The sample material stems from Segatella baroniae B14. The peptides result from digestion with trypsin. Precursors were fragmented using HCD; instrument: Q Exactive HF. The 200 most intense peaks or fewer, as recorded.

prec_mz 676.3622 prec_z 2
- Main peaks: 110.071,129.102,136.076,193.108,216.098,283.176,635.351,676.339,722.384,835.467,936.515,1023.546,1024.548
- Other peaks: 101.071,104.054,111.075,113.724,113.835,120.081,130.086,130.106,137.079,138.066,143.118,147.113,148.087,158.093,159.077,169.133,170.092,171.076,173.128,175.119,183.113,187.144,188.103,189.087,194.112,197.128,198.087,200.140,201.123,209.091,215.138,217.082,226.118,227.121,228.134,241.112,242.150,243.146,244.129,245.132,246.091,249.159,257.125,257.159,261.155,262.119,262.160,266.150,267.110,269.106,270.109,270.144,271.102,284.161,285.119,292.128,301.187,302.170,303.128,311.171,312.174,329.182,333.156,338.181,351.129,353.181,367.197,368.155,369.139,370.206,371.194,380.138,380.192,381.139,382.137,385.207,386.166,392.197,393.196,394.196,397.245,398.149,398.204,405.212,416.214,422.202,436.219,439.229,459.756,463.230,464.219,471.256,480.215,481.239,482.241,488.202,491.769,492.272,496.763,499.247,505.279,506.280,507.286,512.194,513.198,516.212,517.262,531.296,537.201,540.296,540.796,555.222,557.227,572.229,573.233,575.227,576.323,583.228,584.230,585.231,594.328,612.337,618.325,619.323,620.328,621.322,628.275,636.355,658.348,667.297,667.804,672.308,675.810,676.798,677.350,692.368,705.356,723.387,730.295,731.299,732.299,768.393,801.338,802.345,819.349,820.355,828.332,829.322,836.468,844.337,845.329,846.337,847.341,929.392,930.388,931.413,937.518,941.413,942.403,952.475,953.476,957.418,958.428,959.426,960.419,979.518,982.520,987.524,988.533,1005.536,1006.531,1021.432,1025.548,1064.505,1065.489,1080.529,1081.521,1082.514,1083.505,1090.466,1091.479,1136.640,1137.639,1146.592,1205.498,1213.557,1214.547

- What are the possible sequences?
  GGTISTISPVTYR (prob. 99%)

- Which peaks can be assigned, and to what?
  1023.546 y9, 722.384 y6, 936.515 y8, 1024.548 y9 M+1, 835.467 y7, 635.351 y5, 216.098 b3, 136.076 immonium Y, 723.387 y6 M+1, 198.087 b3-H2O, 937.518 y8 M+1, 311.171 b4-H2O, 836.468 y7 M+1, 175.119 y1, 301.187 a4, 187.144 internal TI-CO, 636.355 y5 M+1, 201.123 internal IS, 329.182 b4, 169.133 internal PV-CO, 284.161 internal SPV, 398.204 b5-H2O, 188.103 a3, 1005.536 y9-H2O, 499.247 b6-H2O, 173.128 internal IS-CO, 618.325 y5-NH3, 439.229 y3, 1136.640 y10, 266.150 internal SPV-H2O, 189.087 internal ST, 302.170 internal TIS, 416.214 b5, 338.181 y2, 705.356 y6-NH3, 215.138 internal TI, 171.076 internal ST-H2O, 422.202 y3-NH3, 353.181 y6-NH3++, 459.756 y8-H2O++, 197.128 internal PV, 385.207 internal SPVT, 1006.531 y9-H2O M+1, 159.077 internal GT, 1025.548 y9 M+2, 612.337 b7-H2O, 312.174 b4-H2O M+1, 397.245 internal ISPV, 158.093 y1-NH3, 1137.639 y10 M+1, 183.113 internal IS-H2O, 517.262 b6, 137.079 immonium Y M+1
Likely co-fragmented peptide: HMENAFNLMNK (2+), giving 147.113 y1, 261.155 y2, 269.106 b2, 392.197 y3, 398.149 b3, 505.279 y4, 512.194 b4, 583.228 b5, 619.323 y5, 730.295 b6, 844.337 b7, 957.418 b8